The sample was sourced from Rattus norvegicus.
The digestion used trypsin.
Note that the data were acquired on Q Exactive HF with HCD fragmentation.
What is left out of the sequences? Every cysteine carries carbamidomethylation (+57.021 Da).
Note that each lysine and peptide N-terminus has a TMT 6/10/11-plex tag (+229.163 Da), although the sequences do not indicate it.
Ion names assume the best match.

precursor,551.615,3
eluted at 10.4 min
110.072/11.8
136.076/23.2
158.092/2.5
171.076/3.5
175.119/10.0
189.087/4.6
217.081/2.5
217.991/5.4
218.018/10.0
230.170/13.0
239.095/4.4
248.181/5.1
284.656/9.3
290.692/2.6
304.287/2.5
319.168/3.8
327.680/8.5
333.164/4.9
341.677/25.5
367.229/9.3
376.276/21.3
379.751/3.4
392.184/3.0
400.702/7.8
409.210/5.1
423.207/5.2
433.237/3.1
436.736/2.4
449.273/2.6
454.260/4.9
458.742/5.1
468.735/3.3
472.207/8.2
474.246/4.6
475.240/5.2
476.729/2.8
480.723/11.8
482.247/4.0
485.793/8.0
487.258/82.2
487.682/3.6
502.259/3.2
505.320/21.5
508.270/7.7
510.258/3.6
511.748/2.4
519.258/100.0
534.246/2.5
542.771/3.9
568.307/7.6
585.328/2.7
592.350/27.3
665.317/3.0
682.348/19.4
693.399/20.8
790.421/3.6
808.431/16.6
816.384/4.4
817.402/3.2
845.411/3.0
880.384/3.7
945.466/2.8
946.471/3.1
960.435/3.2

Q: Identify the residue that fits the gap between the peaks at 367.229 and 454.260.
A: The gap comes to 87.031. The residue that fits is serine (S), residue mass 87.032.

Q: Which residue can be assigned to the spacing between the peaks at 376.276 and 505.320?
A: The difference is 129.044, which corresponds to glutamate (E), residue mass 129.043.

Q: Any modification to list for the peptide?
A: No, none.

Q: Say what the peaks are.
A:
- 376.276: y1 +K
- 505.320: y2 +E
- 592.350: y3 +S
- 693.399: y4 +T
- 808.431: y5 +D
- 367.229: b1 +H
- 454.260: b2 +S
- 568.307: b3 +N
- 284.656: b3++
- 682.348: b4 +N
- 341.677: b4++
- 845.411: b5 +Y
- 423.207: b5++
- 960.435: b6 +D
- 480.723: b6++
- 790.421: y5-H2O
- 665.317: b4-NH3
- 333.164: b4-NH3++
- 472.207: b6-NH3++
- 171.076: int(TS-H2O)
- 189.087: int(TS)
- 217.081: int(DT)
- 110.072: immonium H
- 136.076: immonium Y
- 230.170: whole tag

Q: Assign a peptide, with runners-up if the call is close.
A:
- HSNNYDTSEK	0.99

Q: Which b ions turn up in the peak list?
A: b1, b2, b3, b4, b5 and b6.

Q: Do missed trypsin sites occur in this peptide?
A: There are none.

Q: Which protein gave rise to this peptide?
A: Inositol polyphosphate 5-phosphatase K (Inpp5k, Q5XIU8), residues 255 to 264; number of other genes with the same peptide: 1.